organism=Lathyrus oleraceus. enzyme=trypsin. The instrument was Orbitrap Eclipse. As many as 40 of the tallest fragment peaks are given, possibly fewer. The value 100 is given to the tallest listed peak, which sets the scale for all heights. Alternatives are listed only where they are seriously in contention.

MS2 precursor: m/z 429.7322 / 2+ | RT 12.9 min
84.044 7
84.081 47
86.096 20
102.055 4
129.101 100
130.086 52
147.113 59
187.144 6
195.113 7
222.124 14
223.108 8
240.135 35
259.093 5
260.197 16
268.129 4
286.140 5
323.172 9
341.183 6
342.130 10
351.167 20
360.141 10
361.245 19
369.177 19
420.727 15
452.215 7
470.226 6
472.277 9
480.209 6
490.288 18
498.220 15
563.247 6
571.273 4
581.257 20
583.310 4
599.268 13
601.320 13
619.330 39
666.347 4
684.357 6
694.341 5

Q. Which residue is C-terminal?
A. Lysine [K].

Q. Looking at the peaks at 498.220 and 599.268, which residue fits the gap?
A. They sit 101.048 apart, and that matches threonine (T) (residue mass 101.048).

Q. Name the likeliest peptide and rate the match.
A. [Gln->pyro-Glu]-QKEETIK
Confidence in the match: 0.99

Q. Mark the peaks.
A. 147.113: y1+ | 260.197: y2+ | 361.245: y3+ | 490.288: y4+ | 619.330: y5+ | 240.135: b2+ | 369.177: b3+ | 498.220: b4+ | 599.268: b5+ | 129.101: y1-H2O+ | 130.086: y1-NH3+ | 472.277: y4-H2O+ | 601.320: y5-H2O+ | 222.124: b2-H2O+ | 223.108: b2-NH3+ | 351.167: b3-H2O+ | 480.209: b4-H2O+ | 581.257: b5-H2O+ | 694.341: b6-H2O+ | 84.044: a1+ | 341.183: a3+ | 470.226: a4+ | 571.273: a5+ | 420.727: precursor-H2O++ | 259.093: internal-EE | 342.130: internal-EET-H2O | 360.141: internal-EET | 84.081: Imm-K-NH3 | 86.096: Imm-L/I | 102.055: Imm-E

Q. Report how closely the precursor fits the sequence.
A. Expected m/z 429.7320; deviation +0.5 ppm.

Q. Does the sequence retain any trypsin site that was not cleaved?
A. 1 skipped, after K2.

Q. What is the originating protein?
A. ATP synthase subunit b', chloroplastic (KIW84_020201, A0A9D5B718, Pisum sativum), residues 241 to 247.

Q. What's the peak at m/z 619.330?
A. Peak at m/z 619.330, assigned y5+: the last 5 residues (EETIK), charge 1+.